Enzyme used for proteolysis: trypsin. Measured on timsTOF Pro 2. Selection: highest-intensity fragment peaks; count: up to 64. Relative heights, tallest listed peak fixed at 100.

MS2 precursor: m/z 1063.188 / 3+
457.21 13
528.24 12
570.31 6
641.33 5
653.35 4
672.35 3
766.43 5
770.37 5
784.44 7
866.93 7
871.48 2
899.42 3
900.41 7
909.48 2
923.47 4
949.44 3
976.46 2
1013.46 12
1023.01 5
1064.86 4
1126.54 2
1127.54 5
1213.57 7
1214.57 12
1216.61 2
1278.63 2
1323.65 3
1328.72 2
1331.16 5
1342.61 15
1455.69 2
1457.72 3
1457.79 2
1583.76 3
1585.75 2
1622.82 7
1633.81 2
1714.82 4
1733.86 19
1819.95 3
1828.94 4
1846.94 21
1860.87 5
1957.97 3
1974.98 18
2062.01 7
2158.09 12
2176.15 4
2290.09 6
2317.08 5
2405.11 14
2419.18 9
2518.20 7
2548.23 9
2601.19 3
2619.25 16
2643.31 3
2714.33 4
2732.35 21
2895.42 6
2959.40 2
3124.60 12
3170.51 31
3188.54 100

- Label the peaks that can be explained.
  457.21 is y3 +YM(+15.99)K | 528.24 is y4 +A | 641.33 is y5 +L | 770.37 is y6 +E | 899.42 is y7 +E | 1013.46 is y8 +N | 1126.54 is y9 +L | 1213.57 is y10 +S | 1342.61 is y11 +E | 1455.69 is y12 +I | 1583.76 is y13 +Q | 2317.08 is y19 | 570.31 is b5 | 784.44 is b7 +TL | 871.48 is b8 +S | 1328.72 is b12 | 866.93 is b15++ +EM(+15.99)Q | 923.47 is b16++ +I | 1974.98 is b17 +E | 2062.01 is b18 +S | 2601.19 is y22-NH3 | 653.35 is b6-H2O | 766.43 is b7-H2O | 1714.82 is b15-H2O | 1828.94 is b16-NH3 | 1957.97 is b17-NH3 | 1023.01 is b18-NH3++ | 2158.09 is b19-NH3 | 2643.31 is b23-NH3 | 2714.33 is b24-NH3

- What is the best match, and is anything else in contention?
  VLDELTLSKTDLEM(+15.99)QIESLNEELAYM(+15.99)K, probability 99%

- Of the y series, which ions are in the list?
  y3, y4, y5, y6, y7, y8, y9, y10, y11, y12, y13 and y19.